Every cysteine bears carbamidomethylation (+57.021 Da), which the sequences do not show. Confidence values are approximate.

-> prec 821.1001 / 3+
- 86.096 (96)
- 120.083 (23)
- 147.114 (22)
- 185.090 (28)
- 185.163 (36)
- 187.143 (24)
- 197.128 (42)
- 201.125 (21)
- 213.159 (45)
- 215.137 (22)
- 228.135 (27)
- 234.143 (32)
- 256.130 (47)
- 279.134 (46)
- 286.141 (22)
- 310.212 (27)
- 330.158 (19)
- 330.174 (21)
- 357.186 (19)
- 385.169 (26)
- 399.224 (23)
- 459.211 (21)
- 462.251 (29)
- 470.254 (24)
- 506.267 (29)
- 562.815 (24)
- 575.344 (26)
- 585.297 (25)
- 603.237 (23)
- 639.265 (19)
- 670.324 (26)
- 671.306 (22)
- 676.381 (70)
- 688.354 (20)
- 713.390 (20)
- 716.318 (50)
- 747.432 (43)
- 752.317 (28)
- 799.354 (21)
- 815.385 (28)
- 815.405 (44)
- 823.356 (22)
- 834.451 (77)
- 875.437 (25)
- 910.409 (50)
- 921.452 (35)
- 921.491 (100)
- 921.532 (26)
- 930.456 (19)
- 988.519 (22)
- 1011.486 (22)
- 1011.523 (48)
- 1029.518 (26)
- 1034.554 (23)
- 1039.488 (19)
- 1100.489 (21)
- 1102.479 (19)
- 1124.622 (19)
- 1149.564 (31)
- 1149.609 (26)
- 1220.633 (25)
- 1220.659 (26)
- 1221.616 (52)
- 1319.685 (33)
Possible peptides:
1) VLMDEGAVLTLVADLSSATLDISK (0.99)
Modifications: none
Formula: C107H185N25O38S
Theoretical neutral mass: 2460.3033 Da
Precursor mass error: -10.1 ppm
Bond coverage: 16 of 23
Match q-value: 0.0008
From protein: LINE-1 type transposase domain-containing protein 1 (L1TD1, Q5T7N2)
Observed mass: 2460.278 Da
Fragment matches:
ion	m/z
y9	921.491
imm L/I	86.096
y8	834.451
y6	676.381
b7	716.318
b10-H2O	1011.523
b2	213.159
b8	815.405
y7	747.432
LT-H2O internal	197.128
a2	185.163
y13	1319.685
y2	234.143
y4	462.251
GAV internal	228.135
y11	1149.609
y5	575.344
b10	1029.518
y12	1220.633
LT-CO internal	187.143
y10	1034.554
LVAD internal	399.224
LT internal	215.137
y1	147.114
VAD internal	286.141
b11-H2O	1124.622

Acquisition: The sample originates from Homo sapiens. Recorded for this sample: strain: induced pluripotent stem cell line 606A1, passage 46; material: cell lysate. The protease used was trypsin. Which instrument? TripleTOF 5600.